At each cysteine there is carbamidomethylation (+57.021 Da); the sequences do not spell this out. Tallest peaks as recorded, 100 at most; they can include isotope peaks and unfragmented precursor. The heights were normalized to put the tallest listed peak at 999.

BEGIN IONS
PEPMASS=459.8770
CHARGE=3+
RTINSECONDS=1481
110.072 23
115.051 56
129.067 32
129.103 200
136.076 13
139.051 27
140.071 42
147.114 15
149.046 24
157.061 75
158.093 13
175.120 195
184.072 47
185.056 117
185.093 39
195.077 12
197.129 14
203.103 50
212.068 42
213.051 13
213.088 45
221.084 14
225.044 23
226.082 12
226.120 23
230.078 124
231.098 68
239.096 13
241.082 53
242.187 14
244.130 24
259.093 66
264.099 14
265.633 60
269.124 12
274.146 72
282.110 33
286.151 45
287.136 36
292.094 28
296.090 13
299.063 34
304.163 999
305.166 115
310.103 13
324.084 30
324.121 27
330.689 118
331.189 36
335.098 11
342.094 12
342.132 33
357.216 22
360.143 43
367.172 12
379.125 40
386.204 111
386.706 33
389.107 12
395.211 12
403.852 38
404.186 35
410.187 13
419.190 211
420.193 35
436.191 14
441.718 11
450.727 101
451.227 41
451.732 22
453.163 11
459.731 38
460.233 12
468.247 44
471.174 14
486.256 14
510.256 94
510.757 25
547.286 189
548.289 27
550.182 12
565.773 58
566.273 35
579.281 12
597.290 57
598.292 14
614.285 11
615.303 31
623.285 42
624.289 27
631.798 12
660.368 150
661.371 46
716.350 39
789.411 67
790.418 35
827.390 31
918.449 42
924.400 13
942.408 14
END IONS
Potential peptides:
1) N[+0.9840]NETEEIKDER | medium, 65%
2) NN[+0.9840]ETEEIKDER | very low, 30%
These differ only in where the modification sits.
Protein: Fibroleukin (FGL2, Q14314)
Protein positions: 24-34
Organism: Homo sapiens
Ion assignments (best match): 158.093 = y1-NH3, 175.120 = y1, 203.103 = int ET-CO, 212.068 = b2-H2O, 213.051 = b2-NH3, 213.088 = int ET-H2O, 230.078 = b2, 231.098 = int ET, 241.082 = int EE-H2O, 242.187 = int IK, 244.130 = int KD, 259.093 = int EE, 265.633 = y4-NH3²⁺, 274.146 = y4²⁺, 286.151 = y2-H2O, 287.136 = y2-NH3, 304.163 = y2, 305.166 = y2 M+1, 330.689 = y5²⁺, 331.189 = y5²⁺ M+1, 342.094 = b3-NH3, 342.132 = int ETE-H2O, 357.216 = int IKD, 360.143 = int ETE, 386.204 = y6-H2O²⁺, 386.706 = y6-H2O²⁺ M+1, 395.211 = y6²⁺, 419.190 = y3, 420.193 = y3 M+1, 450.727 = y7-H2O²⁺, 451.227 = y7-H2O²⁺ M+1, 451.732 = y7-H2O²⁺ M+2, 486.256 = int EIKD, 510.256 = y8²⁺, 510.757 = y8²⁺ M+1, 547.286 = y4, 548.289 = y4 M+1, 565.773 = y9-H2O²⁺, 566.273 = y9-H2O²⁺ M+1, 623.285 = y10-NH3²⁺, 631.798 = y10²⁺, 660.368 = y5, 661.371 = y5 M+1, 789.411 = y6, 790.418 = y6 M+1, 918.449 = y7, 942.408 = b8-NH3

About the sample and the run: Species: Homo sapiens. Tandem mass spectra were obtained by HCD.